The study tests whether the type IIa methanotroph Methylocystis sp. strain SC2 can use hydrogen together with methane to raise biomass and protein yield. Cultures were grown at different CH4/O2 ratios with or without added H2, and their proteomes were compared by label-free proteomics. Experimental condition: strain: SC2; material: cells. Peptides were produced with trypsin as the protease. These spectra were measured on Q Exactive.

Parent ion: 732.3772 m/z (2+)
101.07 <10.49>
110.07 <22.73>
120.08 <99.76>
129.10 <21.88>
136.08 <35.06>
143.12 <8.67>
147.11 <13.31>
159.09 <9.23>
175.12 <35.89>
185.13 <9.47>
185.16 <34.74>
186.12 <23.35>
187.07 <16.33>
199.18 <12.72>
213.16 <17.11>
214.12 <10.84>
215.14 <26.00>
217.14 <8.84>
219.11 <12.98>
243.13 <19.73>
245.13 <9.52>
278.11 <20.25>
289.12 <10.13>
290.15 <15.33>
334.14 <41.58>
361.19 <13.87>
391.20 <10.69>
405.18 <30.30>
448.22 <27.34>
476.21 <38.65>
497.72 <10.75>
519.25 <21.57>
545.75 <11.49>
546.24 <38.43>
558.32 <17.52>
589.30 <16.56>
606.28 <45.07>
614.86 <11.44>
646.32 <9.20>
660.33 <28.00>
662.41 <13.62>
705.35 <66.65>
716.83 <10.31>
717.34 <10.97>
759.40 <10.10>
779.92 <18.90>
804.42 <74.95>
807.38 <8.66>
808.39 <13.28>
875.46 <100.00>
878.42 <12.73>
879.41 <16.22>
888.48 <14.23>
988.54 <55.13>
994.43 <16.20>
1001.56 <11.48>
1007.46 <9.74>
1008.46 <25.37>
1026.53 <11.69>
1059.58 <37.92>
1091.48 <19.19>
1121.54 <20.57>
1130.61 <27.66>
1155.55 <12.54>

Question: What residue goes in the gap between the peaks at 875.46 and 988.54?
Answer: Measured gap 113.08 versus residue mass 113.08: a match to leucine or isoleucine (L/I).

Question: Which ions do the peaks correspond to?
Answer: 175.12 y1; 448.22 y4; 519.25 y5; 606.28 y6; 705.35 y7; 804.42 y8; 875.46 y9; 988.54 y10; 1059.58 y11; 1130.61 y12; 187.07 b2; 334.14 b3; 405.18 b4; 476.21 b5; 589.30 b6; 660.33 b7; 759.40 b8; 185.13 int AL; 219.11 int AF; 290.15 int AFA; 361.19 int AFAA; 120.08 imm(F)

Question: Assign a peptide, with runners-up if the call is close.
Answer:
1. DAFAALAVVSASGER - 0.99

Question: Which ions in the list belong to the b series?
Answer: b2, b3, b4, b5, b6, b7 and b8.